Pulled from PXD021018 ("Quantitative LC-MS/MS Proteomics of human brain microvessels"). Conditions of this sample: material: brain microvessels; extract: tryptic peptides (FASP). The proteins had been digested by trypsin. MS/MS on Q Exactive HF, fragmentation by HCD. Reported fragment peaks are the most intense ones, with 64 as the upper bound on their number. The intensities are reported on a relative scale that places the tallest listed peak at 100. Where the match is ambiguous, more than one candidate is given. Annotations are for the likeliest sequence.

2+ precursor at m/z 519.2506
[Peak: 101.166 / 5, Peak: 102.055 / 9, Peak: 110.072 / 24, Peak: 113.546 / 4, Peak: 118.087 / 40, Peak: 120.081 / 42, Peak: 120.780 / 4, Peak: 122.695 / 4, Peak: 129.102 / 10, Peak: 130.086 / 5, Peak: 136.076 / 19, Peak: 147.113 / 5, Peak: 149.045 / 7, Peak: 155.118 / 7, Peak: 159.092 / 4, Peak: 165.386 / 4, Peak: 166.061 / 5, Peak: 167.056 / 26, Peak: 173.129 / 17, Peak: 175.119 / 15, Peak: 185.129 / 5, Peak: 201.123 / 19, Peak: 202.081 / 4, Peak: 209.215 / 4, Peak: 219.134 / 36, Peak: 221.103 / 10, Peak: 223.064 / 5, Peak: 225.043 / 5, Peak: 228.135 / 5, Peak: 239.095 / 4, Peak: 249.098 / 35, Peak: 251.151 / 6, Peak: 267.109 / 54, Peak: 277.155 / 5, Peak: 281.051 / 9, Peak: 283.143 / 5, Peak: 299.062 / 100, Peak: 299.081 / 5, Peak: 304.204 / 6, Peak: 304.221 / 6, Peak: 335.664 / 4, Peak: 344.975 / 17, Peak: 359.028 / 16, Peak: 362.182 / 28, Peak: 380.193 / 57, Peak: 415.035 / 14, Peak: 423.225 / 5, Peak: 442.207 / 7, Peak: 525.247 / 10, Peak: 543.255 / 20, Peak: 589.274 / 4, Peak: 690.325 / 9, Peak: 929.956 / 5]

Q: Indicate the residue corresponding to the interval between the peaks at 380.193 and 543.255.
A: A residue mass of 163.063, that of tyrosine (Y), matches the observed gap of 163.062.

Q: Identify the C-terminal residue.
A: Valine (V).

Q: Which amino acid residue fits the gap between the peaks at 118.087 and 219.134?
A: gap=101.047; residue=threonine (T); residue mass=101.048

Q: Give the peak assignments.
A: y1 (118.09); y2 (219.13); b2 (267.11); b3 (380.19); b4 (543.26); b5 (690.33); y2-H2O (201.12); b2-H2O (249.10); b3-H2O (362.18); b4-H2O (525.25); a1 (102.06); int HL (251.15); int LY (277.16); imm(H) (110.07); imm(F) (120.08); imm(Y) (136.08)

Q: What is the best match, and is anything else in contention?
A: EHLYFETV
ID confidence: 0.99

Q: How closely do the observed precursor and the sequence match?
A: Theoretical m/z 519.2506; mass error +0.1 ppm.

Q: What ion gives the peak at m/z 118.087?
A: The annotation at m/z 118.087 is y1, which stands for the last residue (V), charge 1+.

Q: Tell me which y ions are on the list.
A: y1 and y2.